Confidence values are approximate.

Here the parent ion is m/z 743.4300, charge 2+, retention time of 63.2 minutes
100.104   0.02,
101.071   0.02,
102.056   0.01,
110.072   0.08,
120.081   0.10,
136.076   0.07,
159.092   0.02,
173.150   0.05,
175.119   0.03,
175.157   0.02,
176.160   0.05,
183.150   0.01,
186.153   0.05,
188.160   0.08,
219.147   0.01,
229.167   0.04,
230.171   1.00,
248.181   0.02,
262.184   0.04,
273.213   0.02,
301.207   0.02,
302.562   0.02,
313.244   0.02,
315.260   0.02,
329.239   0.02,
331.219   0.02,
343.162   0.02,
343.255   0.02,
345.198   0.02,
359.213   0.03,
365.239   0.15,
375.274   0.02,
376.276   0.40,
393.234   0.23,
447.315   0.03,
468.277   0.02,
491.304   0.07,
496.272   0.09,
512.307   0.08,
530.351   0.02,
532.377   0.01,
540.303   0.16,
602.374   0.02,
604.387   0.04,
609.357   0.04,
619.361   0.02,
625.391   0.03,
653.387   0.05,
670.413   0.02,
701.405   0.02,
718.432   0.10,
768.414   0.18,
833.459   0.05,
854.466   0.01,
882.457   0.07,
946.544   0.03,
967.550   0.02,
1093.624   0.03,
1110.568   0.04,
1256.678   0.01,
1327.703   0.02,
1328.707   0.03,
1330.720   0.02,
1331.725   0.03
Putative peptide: (tmt)-YFLDNLDK(tmt) (90%)
Mods: a TMT 6/10/11-plex tag on the N-terminus and a TMT 6/10/11-plex tag on K8; Chemical formula: C64[13C]8H110N12[15N]2O19; Calculated mass: 1484.8281 Da; Matched intensity: 70%; Bonds covered: 7 of 7; Protein match: Guanine nucleotide-binding protein subunit alpha-13 (Gna13, P27601); Taxon: Mus musculus; Measured neutral mass: 1484.845 Da; Order not fixed by the main ion series: none
Ion assignments: imm. F at 120.081, imm. Y at 136.076, whole tag at 230.171, int LDN at 343.162, a1 at 365.239, y1 at 376.276, b1 at 393.234, y2 at 491.304, a2 at 512.307, b2 at 540.303, y3 at 604.387, a3 at 625.391, b3 at 653.387, y4-NH3 at 701.405, y4 at 718.432, b4 at 768.414, y5 at 833.459, a5 at 854.466, b5 at 882.457, y6 at 946.544, b7 at 1110.568

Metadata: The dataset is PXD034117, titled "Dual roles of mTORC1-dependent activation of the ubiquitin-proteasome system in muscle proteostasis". In terms of species, the sample is from Mus musculus. Sample conditions: material: skeletal muscle. The peptides come from proteins digested with trypsin. The mass spectrometer used for acquisition was Q Exactive HF.